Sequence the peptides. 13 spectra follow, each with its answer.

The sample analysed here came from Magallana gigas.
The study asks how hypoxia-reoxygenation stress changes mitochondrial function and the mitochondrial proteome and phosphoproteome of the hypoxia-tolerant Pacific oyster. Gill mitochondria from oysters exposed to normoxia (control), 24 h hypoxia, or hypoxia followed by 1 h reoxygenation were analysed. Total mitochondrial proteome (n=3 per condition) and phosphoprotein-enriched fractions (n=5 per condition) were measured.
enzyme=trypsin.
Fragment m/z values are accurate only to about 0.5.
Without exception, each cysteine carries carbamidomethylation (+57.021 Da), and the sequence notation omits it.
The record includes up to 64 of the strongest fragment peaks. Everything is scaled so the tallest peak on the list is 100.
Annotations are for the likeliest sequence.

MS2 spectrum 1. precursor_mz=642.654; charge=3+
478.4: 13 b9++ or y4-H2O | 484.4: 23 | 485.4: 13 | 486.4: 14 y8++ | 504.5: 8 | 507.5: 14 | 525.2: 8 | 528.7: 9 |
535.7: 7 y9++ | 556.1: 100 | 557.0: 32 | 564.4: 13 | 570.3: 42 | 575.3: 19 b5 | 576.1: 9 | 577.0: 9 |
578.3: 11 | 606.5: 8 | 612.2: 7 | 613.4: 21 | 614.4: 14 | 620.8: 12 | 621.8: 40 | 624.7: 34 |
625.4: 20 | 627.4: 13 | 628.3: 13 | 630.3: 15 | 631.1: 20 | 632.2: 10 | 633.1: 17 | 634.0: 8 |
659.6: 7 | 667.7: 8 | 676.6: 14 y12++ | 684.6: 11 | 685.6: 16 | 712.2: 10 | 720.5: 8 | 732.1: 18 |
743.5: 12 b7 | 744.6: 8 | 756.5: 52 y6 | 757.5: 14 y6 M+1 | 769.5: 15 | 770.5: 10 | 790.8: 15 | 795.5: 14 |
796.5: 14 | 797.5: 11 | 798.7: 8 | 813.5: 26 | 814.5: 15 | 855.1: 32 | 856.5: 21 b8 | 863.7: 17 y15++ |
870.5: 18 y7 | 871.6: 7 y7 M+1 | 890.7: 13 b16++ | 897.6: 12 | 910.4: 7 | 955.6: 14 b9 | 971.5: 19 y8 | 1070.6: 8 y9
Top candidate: SLQDMAPIVTNPYMAFK (confidence 99%)
Calculated mass: 1924.9427 Da

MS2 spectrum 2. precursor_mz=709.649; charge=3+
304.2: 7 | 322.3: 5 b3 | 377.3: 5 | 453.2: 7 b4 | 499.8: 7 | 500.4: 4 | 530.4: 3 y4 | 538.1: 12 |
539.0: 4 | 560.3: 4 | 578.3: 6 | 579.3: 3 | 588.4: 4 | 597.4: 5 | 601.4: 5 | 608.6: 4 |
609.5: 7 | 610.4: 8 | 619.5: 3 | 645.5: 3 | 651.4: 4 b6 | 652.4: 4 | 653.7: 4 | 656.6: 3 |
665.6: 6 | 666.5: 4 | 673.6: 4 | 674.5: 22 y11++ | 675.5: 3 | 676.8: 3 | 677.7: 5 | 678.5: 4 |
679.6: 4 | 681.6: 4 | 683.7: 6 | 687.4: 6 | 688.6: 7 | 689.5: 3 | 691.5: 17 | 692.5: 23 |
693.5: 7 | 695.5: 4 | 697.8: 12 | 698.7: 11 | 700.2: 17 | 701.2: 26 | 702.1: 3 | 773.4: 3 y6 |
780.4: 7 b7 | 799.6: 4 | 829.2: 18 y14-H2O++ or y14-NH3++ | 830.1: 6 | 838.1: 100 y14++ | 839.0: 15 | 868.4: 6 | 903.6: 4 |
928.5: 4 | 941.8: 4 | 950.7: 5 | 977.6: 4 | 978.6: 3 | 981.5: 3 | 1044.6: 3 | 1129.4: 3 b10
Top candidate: ASYMPTEM[Oxidation]DSPQNEILER (confidence 90%)
Calculated mass: 2125.9296 Da

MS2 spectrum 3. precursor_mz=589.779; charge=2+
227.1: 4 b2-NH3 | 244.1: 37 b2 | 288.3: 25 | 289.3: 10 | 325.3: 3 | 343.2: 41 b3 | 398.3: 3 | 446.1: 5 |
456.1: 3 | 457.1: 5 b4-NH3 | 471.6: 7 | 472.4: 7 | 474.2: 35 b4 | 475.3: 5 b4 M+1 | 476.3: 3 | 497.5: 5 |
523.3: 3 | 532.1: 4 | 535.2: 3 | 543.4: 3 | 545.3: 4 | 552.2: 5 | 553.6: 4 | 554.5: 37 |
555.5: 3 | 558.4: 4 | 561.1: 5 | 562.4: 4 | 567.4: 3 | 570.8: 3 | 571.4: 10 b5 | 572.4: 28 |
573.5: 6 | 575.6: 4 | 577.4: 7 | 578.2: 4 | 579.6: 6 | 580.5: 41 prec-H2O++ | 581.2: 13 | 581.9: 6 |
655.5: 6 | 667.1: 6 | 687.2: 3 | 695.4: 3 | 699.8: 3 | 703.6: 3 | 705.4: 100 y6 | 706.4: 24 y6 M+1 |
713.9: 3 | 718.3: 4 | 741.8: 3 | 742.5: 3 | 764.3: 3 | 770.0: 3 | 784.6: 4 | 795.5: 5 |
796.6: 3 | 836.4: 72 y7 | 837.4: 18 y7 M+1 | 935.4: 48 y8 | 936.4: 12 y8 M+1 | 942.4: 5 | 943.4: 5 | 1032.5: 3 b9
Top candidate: DQVMPNFAEK (confidence 99%)
Calculated mass: 1177.5438 Da

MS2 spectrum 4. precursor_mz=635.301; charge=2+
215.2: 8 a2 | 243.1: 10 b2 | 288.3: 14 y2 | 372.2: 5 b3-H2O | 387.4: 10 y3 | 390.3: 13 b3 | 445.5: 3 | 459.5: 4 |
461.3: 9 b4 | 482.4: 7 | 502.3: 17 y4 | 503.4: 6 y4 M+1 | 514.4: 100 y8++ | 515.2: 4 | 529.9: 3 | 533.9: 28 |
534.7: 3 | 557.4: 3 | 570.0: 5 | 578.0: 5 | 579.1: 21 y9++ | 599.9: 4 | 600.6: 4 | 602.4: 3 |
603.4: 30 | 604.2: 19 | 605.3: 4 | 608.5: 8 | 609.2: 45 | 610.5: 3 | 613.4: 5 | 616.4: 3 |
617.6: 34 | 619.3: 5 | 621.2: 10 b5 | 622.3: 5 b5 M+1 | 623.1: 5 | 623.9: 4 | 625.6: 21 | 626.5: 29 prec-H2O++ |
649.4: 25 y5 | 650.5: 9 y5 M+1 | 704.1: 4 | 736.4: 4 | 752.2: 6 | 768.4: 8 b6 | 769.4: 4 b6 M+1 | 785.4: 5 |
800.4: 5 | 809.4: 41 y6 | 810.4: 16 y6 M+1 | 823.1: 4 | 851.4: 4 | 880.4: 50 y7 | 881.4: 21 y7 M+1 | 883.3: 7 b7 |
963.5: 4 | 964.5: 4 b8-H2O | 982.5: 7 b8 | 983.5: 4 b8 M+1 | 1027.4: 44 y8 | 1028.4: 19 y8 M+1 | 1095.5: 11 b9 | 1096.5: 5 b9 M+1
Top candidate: IEM[Oxidation]ACFDVIR (confidence 99%)
Calculated mass: 1268.5893 Da

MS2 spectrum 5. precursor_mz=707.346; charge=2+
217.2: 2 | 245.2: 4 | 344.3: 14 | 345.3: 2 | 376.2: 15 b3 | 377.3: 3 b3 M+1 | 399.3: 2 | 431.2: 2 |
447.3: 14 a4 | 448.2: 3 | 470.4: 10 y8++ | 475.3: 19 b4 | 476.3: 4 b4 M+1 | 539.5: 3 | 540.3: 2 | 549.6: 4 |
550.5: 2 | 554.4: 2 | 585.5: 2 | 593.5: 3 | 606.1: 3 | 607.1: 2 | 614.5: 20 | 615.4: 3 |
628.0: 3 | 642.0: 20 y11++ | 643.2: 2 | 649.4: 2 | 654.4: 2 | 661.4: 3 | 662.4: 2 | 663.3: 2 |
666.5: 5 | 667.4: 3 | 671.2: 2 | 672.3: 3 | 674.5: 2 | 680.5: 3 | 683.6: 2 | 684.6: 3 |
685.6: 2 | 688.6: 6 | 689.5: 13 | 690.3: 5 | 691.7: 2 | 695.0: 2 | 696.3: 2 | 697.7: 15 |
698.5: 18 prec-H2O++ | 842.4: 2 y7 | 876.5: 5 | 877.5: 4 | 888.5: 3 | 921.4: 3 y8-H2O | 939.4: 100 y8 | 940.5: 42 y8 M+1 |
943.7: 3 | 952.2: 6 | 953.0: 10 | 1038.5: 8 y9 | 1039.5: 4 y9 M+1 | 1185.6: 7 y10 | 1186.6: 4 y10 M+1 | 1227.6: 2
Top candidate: MPFVPSNYFSPK (confidence 90%)
Calculated mass: 1412.6799 Da

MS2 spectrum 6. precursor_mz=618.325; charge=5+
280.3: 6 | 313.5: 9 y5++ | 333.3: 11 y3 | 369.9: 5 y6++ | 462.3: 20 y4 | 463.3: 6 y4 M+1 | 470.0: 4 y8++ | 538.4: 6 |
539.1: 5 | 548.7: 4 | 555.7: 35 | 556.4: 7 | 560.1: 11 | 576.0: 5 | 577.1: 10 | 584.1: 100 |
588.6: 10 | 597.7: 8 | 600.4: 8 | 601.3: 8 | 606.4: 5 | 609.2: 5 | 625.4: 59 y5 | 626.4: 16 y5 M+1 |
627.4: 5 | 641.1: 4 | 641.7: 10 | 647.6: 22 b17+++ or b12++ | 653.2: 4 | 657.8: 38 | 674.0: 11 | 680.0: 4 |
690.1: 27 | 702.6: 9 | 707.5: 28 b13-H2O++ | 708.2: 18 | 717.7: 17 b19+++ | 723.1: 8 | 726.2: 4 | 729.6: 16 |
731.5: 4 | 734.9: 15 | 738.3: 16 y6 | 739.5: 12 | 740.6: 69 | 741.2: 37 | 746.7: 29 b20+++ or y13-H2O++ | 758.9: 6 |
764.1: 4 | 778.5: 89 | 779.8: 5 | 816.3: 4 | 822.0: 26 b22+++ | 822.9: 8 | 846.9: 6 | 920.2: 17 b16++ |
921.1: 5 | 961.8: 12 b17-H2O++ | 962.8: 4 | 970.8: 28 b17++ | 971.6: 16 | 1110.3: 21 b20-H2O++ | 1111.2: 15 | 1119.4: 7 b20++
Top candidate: AHIHDPNAPELVHFLFTPLSLIYEASR (confidence 90%)
Calculated mass: 3086.5978 Da

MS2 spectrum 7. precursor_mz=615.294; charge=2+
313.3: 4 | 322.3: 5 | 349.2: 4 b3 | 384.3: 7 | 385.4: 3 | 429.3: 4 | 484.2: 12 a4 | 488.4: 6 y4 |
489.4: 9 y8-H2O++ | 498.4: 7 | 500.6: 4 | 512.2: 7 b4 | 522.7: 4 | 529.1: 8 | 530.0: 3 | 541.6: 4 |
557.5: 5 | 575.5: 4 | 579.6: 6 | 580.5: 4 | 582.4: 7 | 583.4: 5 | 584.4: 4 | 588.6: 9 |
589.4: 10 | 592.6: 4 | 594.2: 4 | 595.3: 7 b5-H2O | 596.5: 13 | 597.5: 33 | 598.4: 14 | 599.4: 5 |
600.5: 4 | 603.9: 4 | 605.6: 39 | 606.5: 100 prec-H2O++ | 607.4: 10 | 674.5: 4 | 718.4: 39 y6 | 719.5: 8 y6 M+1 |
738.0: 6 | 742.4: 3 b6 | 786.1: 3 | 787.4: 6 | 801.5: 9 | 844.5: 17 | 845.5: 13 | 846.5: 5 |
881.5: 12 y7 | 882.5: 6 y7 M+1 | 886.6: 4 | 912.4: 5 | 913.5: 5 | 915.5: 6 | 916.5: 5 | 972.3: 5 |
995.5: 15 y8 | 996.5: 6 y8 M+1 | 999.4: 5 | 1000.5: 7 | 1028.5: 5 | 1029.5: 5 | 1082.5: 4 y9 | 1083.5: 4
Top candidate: FSNYTENNLK (confidence 99%)
Calculated mass: 1228.5724 Da

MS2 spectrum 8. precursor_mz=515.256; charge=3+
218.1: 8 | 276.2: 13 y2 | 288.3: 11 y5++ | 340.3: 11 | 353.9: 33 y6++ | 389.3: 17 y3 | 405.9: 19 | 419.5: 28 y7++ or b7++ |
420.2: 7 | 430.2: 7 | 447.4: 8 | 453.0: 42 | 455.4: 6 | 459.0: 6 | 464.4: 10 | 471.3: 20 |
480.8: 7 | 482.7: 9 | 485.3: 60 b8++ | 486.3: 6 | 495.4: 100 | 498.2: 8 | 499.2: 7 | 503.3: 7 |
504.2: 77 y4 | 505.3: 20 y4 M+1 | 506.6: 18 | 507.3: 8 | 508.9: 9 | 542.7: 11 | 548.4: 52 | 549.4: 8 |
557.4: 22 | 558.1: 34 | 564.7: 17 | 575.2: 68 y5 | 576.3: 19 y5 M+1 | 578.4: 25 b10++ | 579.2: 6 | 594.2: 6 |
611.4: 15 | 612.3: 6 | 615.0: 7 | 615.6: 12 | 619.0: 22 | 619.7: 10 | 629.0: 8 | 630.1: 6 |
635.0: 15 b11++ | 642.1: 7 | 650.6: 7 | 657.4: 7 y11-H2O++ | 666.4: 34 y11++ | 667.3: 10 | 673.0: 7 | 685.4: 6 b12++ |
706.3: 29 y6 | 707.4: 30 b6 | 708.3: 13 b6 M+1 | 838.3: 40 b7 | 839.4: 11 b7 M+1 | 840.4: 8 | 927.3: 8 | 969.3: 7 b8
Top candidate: IVEHEVMMADLTR (confidence 99%)
Calculated mass: 1542.7534 Da

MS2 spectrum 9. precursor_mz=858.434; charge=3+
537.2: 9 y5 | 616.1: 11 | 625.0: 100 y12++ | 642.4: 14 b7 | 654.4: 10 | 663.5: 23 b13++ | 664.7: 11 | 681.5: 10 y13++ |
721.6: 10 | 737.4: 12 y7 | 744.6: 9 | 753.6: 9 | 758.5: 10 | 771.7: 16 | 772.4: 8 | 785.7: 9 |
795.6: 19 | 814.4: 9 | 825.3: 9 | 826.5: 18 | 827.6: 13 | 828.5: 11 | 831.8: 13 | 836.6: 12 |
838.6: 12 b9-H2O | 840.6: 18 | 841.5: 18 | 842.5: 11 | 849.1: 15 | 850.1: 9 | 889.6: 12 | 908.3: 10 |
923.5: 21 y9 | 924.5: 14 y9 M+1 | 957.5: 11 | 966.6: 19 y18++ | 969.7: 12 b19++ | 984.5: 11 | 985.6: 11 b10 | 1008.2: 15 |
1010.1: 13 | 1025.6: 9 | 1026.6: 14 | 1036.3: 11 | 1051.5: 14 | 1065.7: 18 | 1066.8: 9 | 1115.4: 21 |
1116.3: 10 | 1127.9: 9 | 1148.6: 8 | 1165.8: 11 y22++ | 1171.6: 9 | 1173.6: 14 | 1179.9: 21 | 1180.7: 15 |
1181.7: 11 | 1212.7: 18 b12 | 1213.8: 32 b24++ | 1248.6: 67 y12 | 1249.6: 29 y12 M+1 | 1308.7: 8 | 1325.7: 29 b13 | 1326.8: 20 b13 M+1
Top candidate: ATAPSTIDVELNIPDLGETVTDSSK (confidence 90%)
Calculated mass: 2572.2756 Da
From protein: Vacuolar protein sorting-associated protein 13C (CGI_10026852, K1QCU7)

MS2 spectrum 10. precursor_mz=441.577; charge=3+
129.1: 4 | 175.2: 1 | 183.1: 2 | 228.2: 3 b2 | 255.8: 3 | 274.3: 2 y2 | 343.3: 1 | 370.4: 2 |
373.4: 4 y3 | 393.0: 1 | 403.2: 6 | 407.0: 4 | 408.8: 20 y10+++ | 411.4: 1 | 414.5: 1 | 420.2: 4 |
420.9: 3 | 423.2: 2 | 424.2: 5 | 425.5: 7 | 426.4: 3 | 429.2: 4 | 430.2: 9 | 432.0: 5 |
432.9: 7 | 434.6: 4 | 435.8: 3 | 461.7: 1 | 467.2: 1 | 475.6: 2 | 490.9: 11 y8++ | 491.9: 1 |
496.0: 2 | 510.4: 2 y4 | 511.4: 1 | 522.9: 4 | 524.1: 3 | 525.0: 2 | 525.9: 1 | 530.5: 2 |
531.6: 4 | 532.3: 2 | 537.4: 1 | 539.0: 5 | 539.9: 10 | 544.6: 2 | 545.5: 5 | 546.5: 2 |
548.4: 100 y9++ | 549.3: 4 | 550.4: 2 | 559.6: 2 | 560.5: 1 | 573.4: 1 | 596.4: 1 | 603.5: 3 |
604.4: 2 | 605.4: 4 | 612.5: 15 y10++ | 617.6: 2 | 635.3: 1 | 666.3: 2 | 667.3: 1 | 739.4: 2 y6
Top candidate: VKDLQNDHVVR (confidence 99%)
Calculated mass: 1321.7102 Da

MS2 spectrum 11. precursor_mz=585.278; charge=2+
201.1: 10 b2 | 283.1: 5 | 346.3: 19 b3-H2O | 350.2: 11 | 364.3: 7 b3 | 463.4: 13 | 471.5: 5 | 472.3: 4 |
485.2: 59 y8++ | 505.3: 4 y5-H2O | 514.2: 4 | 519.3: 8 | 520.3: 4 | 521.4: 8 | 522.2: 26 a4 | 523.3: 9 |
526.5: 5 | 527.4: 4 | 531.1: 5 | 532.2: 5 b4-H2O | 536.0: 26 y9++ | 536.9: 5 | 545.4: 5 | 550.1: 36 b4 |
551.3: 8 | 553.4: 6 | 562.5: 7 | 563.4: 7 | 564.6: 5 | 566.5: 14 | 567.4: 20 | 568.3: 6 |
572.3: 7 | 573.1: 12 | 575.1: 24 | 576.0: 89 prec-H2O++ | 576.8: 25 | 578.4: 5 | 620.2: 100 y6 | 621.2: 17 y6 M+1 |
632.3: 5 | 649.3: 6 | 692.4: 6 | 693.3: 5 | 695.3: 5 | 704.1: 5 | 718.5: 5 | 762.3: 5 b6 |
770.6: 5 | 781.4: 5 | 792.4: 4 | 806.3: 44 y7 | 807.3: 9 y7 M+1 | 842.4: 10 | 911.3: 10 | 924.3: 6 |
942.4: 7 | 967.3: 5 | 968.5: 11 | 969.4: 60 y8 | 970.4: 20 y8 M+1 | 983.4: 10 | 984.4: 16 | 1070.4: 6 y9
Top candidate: VTYWPDSSSK (confidence 99%)
Calculated mass: 1168.5401 Da
From protein: ADAM 17-like protease (CGI_10028144, K1RE22)

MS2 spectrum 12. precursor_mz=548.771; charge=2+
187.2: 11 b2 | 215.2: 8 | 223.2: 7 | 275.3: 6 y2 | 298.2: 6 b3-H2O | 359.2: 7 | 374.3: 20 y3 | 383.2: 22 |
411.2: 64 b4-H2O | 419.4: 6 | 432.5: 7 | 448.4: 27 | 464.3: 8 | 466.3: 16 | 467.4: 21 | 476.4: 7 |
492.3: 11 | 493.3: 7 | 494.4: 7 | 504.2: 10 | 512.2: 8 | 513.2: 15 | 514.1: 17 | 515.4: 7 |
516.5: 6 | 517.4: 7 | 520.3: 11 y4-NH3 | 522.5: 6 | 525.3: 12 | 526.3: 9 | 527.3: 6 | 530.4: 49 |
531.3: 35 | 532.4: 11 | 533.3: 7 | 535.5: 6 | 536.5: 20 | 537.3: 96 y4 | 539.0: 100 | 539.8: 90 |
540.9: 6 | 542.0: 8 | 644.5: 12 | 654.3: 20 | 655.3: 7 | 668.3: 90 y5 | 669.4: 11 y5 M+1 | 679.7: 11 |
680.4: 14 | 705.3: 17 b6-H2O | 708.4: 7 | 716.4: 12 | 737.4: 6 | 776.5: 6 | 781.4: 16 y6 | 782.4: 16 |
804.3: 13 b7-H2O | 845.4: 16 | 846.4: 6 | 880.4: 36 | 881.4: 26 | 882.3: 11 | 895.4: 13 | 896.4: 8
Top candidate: EGEIMYVQK (confidence 99%)
Calculated mass: 1095.5270 Da

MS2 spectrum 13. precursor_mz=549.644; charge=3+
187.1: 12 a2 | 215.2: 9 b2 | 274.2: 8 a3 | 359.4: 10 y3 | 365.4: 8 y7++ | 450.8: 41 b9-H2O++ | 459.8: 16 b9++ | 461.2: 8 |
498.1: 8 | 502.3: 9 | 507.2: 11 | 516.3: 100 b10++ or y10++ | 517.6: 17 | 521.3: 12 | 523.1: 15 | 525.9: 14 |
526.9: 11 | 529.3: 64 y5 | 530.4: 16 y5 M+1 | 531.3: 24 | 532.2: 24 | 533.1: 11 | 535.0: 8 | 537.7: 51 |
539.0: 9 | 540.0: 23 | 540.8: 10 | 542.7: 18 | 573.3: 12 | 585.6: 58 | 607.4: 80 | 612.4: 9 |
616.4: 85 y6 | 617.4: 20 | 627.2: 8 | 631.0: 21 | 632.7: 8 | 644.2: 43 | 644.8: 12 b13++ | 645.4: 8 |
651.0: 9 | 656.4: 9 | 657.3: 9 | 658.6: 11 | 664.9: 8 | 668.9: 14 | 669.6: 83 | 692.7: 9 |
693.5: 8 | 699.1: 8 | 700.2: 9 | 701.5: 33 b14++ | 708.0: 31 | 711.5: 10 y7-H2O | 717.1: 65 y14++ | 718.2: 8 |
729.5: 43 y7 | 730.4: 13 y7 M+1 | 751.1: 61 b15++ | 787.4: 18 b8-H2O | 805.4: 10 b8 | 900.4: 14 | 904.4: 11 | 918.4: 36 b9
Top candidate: TLSEDATSLLSGLLVK (confidence 99%)
Calculated mass: 1645.9138 Da